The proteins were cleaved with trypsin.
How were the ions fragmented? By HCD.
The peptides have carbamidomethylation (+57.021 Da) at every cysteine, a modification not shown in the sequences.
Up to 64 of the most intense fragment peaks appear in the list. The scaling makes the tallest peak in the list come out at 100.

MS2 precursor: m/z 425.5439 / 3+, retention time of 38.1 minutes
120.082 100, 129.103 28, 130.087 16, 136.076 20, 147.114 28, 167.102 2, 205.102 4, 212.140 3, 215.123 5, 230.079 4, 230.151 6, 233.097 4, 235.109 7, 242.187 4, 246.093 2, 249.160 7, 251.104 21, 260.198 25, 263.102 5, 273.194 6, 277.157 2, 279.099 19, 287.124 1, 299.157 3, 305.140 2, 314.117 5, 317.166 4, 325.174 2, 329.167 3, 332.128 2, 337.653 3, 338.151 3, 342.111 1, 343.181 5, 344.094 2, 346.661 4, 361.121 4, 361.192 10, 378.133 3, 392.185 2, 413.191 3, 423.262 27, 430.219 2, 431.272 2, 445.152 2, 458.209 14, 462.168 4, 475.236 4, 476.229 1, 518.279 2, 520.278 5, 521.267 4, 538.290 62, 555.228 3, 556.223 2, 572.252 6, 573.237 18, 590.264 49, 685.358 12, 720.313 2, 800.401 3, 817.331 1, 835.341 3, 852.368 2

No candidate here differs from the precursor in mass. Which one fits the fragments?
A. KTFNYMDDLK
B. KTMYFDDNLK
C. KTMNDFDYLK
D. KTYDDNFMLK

The answer is KTMNDFDYLK, option C.

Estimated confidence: firm, 99%
Assigned peaks: 120.082 (imm F) | 538.290 (y4) | 590.264 (b5) | 147.114 (y1) | 129.103 (y1-H2O) | 423.262 (y3) | 260.198 (y2) | 251.104 (int. DY-CO) | 136.076 (imm Y) | 279.099 (int. DY) | 573.237 (b5-NH3) | 130.087 (y1-NH3) | 458.209 (b4-NH3) | 685.358 (y5) | 361.192 (b3) | 249.160 (int. YL-CO) | 235.109 (int. DF-CO) | 230.151 (b2) | 572.252 (b5-H2O) | 343.181 (y5²⁺) | 520.278 (y4-H2O) | 263.102 (int. DF) | 205.102 (int. TM-CO) | 242.187 (y2-H2O) | 462.168 (int. TMND) | 230.079 (int. ND) | 361.121 (int. MND) | 475.236 (b4) | 521.267 (y4-NH3) | 233.097 (int. TM) | 378.133 (int. DFD) | 212.140 (b2-H2O) | 835.341 (b7-NH3) | 392.185 (y6-NH3²⁺) | 277.157 (int. YL) | 852.368 (b7) | 720.313 (b6-NH3) | 246.093 (int. MN) | 287.124 (b5-NH3²⁺)